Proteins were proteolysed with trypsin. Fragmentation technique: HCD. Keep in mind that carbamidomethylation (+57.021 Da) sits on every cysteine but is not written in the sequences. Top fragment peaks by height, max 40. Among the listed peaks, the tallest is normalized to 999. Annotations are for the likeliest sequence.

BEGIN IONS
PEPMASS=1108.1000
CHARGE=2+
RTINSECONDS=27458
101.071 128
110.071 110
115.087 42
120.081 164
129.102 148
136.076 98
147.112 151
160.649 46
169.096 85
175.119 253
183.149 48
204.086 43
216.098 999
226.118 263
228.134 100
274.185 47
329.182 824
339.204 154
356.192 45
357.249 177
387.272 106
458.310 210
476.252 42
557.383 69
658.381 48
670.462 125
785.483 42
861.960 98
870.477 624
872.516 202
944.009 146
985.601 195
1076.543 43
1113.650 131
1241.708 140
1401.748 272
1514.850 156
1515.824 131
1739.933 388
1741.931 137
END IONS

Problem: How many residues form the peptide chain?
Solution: It has 19 residues.

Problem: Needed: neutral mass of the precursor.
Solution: Mass (neutral) 2214.185 Da, computed as (m/z − 1.00728) × 2.

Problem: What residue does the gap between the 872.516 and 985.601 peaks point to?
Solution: It works out to 113.085, which fits leucine or isoleucine (L/I) (residue mass 113.084).

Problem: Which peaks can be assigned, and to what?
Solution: 175.119 is y1, 274.185 is y2, 387.272 is y3, 458.310 is y4, 557.383 is y5, 670.462 is y6, 785.483 is y7, 872.516 is y8, 985.601 is y9, 1113.650 is y10, 1241.708 is y11, 1401.748 is y12, 1514.850 is y13, 1739.933 is y15, 870.477 is y15++, 944.009 is y16++, 216.098 is b2, 329.182 is b3, 476.252 is b4, 861.960 is y15-NH3++, 226.118 is internal PQ, 339.204 is internal PQL, 101.071 is imm. Q, 120.081 is imm. F

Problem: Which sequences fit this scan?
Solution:
* SQLFPQLCQQLSDLVALVR 99%